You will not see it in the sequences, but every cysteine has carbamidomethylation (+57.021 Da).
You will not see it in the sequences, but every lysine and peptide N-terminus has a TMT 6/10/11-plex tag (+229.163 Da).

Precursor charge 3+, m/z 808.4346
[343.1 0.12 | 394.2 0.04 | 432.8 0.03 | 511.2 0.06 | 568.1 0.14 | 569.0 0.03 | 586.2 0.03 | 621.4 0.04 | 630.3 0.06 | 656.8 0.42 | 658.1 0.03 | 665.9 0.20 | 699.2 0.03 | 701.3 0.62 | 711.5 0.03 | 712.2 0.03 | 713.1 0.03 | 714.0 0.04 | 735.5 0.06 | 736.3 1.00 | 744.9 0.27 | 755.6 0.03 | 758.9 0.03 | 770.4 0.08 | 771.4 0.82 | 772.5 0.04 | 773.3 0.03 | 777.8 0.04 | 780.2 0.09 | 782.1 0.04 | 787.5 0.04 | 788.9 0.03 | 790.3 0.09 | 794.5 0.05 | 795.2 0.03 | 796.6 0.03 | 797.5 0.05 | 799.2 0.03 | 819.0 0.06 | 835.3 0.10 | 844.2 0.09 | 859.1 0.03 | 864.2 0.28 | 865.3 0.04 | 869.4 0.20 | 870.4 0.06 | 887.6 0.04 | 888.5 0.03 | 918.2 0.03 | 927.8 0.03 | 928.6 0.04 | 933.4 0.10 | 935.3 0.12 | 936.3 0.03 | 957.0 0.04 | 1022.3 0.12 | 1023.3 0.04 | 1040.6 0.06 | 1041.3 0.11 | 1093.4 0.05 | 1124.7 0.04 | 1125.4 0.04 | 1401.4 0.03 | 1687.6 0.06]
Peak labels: 511.2 y5+, 568.1 y6+, 736.3 y8+, 864.2 y9+, 935.3 y10+, 1022.3 y11+, 1093.4 y12+, 777.8 y16++, 586.2 b4+, 699.2 b5+, 770.4 b6+, 869.4 b7+, 665.9 b11++, 1401.4 b12+, 701.3 b12++, 744.9 b13++, 780.2 b14++, 1687.6 b15+, 844.2 b15++, 928.6 b17++, 957.0 b18++, 918.2 y10-NH3+, 656.8 b11-H2O++, 771.4 b14-H2O++, 835.3 b15-H2O++, 343.1 y3+ or b1+, 1041.3 y22++ or b20++, 569.0 y6+ iso1, 865.3 y9+ iso1, 870.4 b7+ iso1, 936.3 y10+ iso1, 1023.3 y11+ iso1
Candidates:
1. IGSVLAVCETAASAQPAGPAPAR, 99%
Chemical formula: C101[13C]4H176N29[15N]O33S
Share of listed intensity explained: 80%
Bonds covered: 11 of 22
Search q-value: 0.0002
Observed mass: 2422.282 Da

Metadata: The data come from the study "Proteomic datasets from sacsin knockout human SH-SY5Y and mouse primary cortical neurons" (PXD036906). The sample originates from Mus musculus. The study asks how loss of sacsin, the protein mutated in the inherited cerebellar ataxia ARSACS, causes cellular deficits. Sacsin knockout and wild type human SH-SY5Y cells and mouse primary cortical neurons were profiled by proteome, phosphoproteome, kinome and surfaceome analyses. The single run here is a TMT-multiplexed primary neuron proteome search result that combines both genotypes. Enzyme used for proteolysis: trypsin. Fragment ions were generated by CID. Fragment m/z values are accurate only to about 0.5.